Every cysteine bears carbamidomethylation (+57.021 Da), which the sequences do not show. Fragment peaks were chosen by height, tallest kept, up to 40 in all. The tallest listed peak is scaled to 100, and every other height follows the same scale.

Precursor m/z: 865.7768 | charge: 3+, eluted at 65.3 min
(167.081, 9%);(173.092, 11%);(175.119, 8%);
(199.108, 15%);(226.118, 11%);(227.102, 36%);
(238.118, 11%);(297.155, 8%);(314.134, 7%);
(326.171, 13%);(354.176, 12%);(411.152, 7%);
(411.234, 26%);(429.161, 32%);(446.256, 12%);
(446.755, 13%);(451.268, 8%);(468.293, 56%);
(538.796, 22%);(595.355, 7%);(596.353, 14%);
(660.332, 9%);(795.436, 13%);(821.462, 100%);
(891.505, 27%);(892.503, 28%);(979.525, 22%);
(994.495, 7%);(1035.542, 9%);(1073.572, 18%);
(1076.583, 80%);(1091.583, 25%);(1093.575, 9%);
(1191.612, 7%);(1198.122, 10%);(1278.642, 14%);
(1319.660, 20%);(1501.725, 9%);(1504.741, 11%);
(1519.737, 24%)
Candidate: EAPEVLRPAQPESDPSAPQQPPVR
Match probability: 0.99
Other candidates: -
Calculated monoisotopic mass: 2594.3089 Da | Precursor error: -0.1 ppm | From protein: LysM domain protein (SPO2336, Q5LQZ6) | Protein's organism: Ruegeria pomeroyi
Fragment ions: 173.092 = a2, 175.119 = y1, 199.108 = int. PE-CO, 226.118 = int. QP, 227.102 = int. PE, 297.155 = int. PAQ, 314.134 = int. PES, 326.171 = int. PEV, 354.176 = int. PQQ, 411.234 = y7 2+, 429.161 = int. PESD, 451.268 = y4-NH3, 468.293 = y4, 538.796 = y10 2+, 595.355 = int. PEVLR, 596.353 = y5, 795.436 = b7, 821.462 = y7, 979.525 = y9, 1035.542 = y19 2+, 1073.572 = b10-H2O, 1076.583 = y10, 1091.583 = b10, 1191.612 = y11, 1198.122 = y22 2+, 1278.642 = y12, 1501.725 = b14-H2O, 1504.741 = y14, 1519.737 = b14

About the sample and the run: The study's record names Alteromonas macleodii and Ruegeria pomeroyi DSS-3. Experimental condition: strain: DSS-3; material: cells; medium: glucose + acetate. The protease here was trypsin. MS used: Orbitrap Fusion.